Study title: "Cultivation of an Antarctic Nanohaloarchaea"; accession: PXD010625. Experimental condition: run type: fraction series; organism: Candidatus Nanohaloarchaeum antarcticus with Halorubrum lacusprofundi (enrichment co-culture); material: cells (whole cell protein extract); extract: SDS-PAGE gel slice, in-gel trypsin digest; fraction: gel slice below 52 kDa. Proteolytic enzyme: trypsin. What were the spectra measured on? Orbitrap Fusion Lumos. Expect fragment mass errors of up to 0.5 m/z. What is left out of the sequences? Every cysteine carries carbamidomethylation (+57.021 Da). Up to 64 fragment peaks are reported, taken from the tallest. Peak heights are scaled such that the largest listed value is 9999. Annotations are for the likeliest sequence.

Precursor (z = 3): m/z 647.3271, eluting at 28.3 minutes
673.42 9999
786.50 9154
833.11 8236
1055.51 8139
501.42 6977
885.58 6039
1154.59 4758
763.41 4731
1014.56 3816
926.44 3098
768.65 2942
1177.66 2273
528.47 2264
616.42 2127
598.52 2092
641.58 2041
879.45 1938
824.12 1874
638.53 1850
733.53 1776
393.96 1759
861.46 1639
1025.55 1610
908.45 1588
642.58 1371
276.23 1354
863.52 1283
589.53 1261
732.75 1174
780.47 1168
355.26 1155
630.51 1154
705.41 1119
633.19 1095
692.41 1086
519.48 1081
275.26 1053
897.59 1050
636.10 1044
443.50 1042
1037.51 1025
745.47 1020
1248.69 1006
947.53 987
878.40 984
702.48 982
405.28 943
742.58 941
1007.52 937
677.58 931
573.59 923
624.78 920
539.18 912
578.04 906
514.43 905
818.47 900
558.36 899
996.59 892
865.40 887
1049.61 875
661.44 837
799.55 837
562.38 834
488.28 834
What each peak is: {"y2": 275.26, "y4": 501.42, "y5": 616.42, "y6": 673.42, "y7": 786.50, "y7^2+": 393.96, "y8": 885.58, "y8^2+": 443.50, "y9": 1014.56, "y10": 1177.66, "y10^2+": 589.53, "y11": 1248.69, "y11^2+": 624.78, "y14^2+": 768.65, "y15^2+": 833.11, "b2": 276.23, "b3": 405.28, "b6": 692.41, "b7": 763.41, "b8": 926.44, "b9": 1055.51, "b9^2+": 528.47, "b10": 1154.59, "b10^2+": 578.04, "y9-H2O": 996.59, "b8-H2O": 908.45, "b9-H2O": 1037.51, "prec-H2O^3+": 641.58}
Peptide call: FKEASEAYEVLGDPEKK
Estimated probability: 99%
Elemental formula: C87H134N20O30; Calculated monoisotopic mass: 1938.9575 Da; Explained intensity: 69%; Backbone bonds with an ion: 11 of 16; Order not shown by the fragments: F1-K2, A4-E6, P14-E15